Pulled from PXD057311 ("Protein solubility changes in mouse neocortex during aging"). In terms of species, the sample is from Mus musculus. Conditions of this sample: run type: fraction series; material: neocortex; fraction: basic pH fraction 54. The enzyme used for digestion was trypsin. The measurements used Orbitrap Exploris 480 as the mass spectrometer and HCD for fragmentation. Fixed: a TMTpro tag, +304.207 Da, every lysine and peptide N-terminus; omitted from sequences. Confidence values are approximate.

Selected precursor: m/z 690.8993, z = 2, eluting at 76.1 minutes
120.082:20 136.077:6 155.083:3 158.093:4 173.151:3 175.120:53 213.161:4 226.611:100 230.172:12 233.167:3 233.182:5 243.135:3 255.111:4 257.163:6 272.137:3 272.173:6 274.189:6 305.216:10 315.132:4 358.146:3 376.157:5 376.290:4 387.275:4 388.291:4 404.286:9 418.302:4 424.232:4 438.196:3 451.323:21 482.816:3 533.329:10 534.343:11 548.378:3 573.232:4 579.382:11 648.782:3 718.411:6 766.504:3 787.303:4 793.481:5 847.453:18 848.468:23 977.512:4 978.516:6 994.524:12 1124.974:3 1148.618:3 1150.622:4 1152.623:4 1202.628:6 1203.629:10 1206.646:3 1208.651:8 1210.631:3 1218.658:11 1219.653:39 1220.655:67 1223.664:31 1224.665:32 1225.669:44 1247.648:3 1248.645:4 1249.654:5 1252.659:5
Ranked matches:
* VEGQEFIVR (near certain)
Elemental formula: C56[13C]7H102N14[15N]2O18
Precursor error: +7.7 ppm
Bonds covered: 7 of 8
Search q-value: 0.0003
Protein: Unconventional myosin-X (Myo10, F8VQB6)
Species: Mus musculus
Observed mass: 1379.784 Da
Order not shown by the fragments: G3-Q4
Marked peaks: 175.120 y1, 274.189 y2, 387.275 y3, 534.343 y4, 848.468 y7, 977.512 y8, 404.286 b1, 533.329 b2, 718.411 b4, 847.453 b5, 994.524 b6, 158.093 y1-NH3, 257.163 y2-NH3, 376.290 a1, 315.132 internal-EGQ, 120.082 immonium F, 305.216 whole tag